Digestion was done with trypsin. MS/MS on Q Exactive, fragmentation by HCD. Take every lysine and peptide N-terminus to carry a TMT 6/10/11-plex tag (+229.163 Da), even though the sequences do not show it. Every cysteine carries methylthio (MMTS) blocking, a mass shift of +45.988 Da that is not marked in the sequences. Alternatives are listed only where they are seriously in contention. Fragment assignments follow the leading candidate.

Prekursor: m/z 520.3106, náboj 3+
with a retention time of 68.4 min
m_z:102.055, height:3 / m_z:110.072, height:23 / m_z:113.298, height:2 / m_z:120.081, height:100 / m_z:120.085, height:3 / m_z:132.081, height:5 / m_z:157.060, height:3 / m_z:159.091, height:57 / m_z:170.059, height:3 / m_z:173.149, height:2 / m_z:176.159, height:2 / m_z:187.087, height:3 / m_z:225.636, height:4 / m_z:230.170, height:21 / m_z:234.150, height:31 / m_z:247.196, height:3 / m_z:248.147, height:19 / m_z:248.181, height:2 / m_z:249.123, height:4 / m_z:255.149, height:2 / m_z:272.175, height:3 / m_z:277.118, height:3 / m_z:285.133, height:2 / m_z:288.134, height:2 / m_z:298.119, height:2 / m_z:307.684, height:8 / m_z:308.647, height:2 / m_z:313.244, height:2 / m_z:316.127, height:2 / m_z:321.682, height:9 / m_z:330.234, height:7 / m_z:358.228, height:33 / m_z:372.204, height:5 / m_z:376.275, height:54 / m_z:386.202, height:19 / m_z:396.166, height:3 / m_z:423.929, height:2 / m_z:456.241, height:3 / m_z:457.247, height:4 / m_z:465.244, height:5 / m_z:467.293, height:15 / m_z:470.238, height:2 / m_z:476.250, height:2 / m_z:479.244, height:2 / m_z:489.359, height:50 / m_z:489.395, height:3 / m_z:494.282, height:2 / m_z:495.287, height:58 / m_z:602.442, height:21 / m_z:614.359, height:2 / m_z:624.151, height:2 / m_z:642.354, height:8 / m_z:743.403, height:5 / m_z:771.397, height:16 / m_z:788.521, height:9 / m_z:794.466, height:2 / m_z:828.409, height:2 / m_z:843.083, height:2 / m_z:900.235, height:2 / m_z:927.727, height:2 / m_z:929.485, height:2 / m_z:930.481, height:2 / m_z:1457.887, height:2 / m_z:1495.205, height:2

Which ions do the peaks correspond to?
102.055 imm E
110.072 imm H
120.081 imm F
159.091 imm W
230.170 whole tag
248.147 b2^2
249.123 internal-FE-CO
277.118 internal-FE
285.133 internal-HF
288.134 internal-EW-CO
298.119 internal-EW-H2O
316.127 internal-EW
321.682 b3^2
330.234 a1
358.228 b1
376.275 y1
386.202 b4^2
467.293 a2
470.238 b5-H2O^2
479.244 b5^2
489.359 y2
495.287 b2
602.442 y3
614.359 a3
642.354 b3
743.403 a4
771.397 b4
788.521 y4

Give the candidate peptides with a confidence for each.
1. QHFEWLIK	99%

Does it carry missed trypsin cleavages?
No.

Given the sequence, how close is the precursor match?
Since the calculated m/z is 520.3097, the error works out to +1.7 ppm.